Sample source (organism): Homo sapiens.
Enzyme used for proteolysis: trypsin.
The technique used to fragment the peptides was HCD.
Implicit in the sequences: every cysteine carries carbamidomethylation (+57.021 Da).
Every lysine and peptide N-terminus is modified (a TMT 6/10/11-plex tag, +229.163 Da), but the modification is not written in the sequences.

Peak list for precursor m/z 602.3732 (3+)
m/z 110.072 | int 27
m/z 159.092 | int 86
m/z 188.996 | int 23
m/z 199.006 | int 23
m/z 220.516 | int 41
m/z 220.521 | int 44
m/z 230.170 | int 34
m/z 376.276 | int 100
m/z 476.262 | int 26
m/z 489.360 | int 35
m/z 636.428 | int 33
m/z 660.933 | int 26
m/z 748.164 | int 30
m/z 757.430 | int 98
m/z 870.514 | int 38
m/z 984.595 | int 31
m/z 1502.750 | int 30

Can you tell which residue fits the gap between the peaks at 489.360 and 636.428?
The distance between the peaks is 147.068, which fits the residue mass of phenylalanine (F), 147.068.

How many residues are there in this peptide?
The peptide has 11 residues.

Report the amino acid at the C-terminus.
Lysine (K)

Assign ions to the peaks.
376.28: y1+, 757.43: b5+, 159.09: Imm-W, 870.51: b6+, 489.36: y2+, 230.17: intact tag, 636.43: y3+

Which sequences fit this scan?
GVLEELLWFIK
Assignment confidence: very high
Other contenders: nothing close

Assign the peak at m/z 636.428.
The ion observed at m/z 636.428 is y3+. It represents the last 3 residues (FIK), charge 1+.